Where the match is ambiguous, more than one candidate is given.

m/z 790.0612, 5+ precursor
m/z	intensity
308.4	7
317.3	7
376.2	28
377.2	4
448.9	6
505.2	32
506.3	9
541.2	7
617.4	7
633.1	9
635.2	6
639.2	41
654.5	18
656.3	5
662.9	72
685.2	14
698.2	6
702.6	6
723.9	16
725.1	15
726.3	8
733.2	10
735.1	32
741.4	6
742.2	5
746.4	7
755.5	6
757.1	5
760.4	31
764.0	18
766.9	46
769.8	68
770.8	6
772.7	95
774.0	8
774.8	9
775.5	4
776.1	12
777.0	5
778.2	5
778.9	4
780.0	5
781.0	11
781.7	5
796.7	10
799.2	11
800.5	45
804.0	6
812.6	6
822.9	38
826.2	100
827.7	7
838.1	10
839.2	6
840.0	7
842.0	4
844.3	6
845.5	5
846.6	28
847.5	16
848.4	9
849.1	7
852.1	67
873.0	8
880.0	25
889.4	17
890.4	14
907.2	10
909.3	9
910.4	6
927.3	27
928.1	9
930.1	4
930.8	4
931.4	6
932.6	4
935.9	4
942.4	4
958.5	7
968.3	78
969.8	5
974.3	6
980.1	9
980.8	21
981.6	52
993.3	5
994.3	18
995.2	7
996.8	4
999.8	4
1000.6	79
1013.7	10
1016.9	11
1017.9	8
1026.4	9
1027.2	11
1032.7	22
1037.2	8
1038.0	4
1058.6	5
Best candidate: (+229.16)-LSGK(+229.16)PVLWEPLVHAPLQAAAVTSNVAIALTHQR (confidence 0.75) or none of these (confidence 0.25)
Observed mass: 3945.270 Da
Fragment ions:
mz,ion
541.2,y4+
654.5,y5+
723.9,y21+++
735.1,b9++
822.9,b19+++
909.3,y8+
910.4,y8+ isotope
1016.9,y20++

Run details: Sample source (organism): Mus musculus. Enzymatic digestion was performed using trypsin. Fragmentation: CID. Fragment masses are of low resolution, good to about 0.5 m/z.